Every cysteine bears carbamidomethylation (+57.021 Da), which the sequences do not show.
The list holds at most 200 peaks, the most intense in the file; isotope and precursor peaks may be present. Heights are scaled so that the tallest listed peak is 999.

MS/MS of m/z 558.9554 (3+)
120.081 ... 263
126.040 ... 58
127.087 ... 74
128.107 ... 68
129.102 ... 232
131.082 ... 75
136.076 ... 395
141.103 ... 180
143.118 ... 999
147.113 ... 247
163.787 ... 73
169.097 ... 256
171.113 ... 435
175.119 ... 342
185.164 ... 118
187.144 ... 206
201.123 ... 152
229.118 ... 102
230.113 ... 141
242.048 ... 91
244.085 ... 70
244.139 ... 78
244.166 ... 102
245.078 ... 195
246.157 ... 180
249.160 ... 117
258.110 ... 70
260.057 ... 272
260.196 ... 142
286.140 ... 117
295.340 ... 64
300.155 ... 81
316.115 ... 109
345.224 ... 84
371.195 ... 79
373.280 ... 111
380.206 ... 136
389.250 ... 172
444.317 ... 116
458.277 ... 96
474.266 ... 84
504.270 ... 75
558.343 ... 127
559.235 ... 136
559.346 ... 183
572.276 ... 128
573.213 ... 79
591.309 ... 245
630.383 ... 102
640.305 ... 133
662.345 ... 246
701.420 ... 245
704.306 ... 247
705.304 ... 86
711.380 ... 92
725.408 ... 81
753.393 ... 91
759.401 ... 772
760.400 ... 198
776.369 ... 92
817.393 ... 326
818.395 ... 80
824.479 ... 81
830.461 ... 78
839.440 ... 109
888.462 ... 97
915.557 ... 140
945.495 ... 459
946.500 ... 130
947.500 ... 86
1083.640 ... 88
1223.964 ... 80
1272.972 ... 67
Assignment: DRGM(+15.99)VELVPASDTLR (near certain, 99%)
Formula: C69H119N21O25S | Monoisotopic mass: 1673.8407 Da | Bond coverage: 8 of 14 | Source protein: Phosphatidylinositol 4-phosphate 3-kinase C2 domain-containing subunit alpha (PIK3C2A, O00443) | Location: 1180-1194 | Protein's organism: Homo sapiens | Precursor neutral mass: 1673.844 Da
Peak identities: 175.119 -> y1, 389.250 -> y3, 504.270 -> y4, 591.309 -> y5, 662.345 -> y6, 759.401 -> y7, 380.206 -> y7^2+, 704.306 -> b6, 817.393 -> b7, 371.195 -> y7-18^2+, 640.305 -> b6-64, 753.393 -> b7-64, 244.139 -> a2, 705.304 -> b6 13C, 760.400 -> y7 13C, 818.395 -> b7 13C

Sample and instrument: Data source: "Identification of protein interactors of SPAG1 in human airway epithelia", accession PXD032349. Taxonomy: Homo sapiens. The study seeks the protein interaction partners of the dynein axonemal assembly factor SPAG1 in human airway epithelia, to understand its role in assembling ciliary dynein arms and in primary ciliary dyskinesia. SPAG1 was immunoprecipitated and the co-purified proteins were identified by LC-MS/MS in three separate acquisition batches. Proteolysis: trypsin. Acquired on Q Exactive HF with HCD.